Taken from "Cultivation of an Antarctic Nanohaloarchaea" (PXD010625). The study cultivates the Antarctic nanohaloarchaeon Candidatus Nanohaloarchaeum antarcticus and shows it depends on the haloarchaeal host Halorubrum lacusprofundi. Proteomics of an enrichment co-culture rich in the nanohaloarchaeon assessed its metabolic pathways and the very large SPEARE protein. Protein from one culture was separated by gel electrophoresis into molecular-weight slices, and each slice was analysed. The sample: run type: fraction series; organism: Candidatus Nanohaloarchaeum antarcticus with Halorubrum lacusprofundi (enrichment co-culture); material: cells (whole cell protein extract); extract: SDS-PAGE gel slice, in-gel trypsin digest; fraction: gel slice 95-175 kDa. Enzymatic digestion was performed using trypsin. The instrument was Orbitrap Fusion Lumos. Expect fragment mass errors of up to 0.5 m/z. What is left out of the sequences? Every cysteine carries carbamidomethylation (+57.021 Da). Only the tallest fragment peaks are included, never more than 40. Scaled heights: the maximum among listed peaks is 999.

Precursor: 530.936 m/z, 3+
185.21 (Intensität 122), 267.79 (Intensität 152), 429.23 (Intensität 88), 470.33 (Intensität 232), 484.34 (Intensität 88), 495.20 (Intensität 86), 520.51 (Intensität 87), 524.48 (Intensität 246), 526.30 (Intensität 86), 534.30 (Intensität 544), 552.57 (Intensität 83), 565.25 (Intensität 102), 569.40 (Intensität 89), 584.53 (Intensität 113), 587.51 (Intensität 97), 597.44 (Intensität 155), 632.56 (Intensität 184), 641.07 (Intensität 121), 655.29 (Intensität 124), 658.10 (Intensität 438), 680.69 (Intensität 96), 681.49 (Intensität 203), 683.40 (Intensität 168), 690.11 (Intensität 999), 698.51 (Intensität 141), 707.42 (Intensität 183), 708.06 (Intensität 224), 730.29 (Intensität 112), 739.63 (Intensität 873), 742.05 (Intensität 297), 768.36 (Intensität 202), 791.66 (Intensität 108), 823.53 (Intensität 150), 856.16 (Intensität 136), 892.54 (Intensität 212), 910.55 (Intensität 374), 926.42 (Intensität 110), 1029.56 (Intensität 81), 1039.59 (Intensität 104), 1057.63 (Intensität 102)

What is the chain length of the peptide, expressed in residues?
The peptide is 13 residues long.

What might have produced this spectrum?
  IVDRIPESFPM[+15.9949]DR 99%

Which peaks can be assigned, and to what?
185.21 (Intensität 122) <a(2)+>, 267.79 (Intensität 152) <y(4)++>, 429.23 (Intensität 88) <?>, 470.33 (Intensität 232) <?>, 484.34 (Intensität 88) <b(4)+>, 495.20 (Intensität 86) <?>, 520.51 (Intensität 87) <b(9)-H2O++>, 524.48 (Intensität 246) <?>, 526.30 (Intensität 86) <?>, 534.30 (Intensität 544) <y(4)+>, 552.57 (Intensität 83) <?>, 565.25 (Intensität 102) <?>, 569.40 (Intensität 89) <?>, 584.53 (Intensität 113) <?>, 587.51 (Intensität 97) <?>, 597.44 (Intensität 155) <b(5)+>, 632.56 (Intensität 184) <y(10)++>, 641.07 (Intensität 121) <?>, 655.29 (Intensität 124) <?>, 658.10 (Intensität 438) <?>, 680.69 (Intensität 96) <?>, 681.49 (Intensität 203) <y(5)+ or y(11)-NH3++>, 683.40 (Intensität 168) <?>, 690.11 (Intensität 999) <y(11)++>, 698.51 (Intensität 141) <?>, 707.42 (Intensität 183) <?>, 708.06 (Intensität 224) <?>, 730.29 (Intensität 112) <?>, 739.63 (Intensität 873) <y(12)++>, 742.05 (Intensität 297) <?>, 768.36 (Intensität 202) <y(6)+>, 791.66 (Intensität 108) <?>, 823.53 (Intensität 150) <b(7)+>, 856.16 (Intensität 136) <?>, 892.54 (Intensität 212) <b(8)-H2O+>, 910.55 (Intensität 374) <b(8)+>, 926.42 (Intensität 110) <?>, 1029.56 (Intensität 81) <?>, 1039.59 (Intensität 104) <b(9)-H2O+>, 1057.63 (Intensität 102) <b(9)+>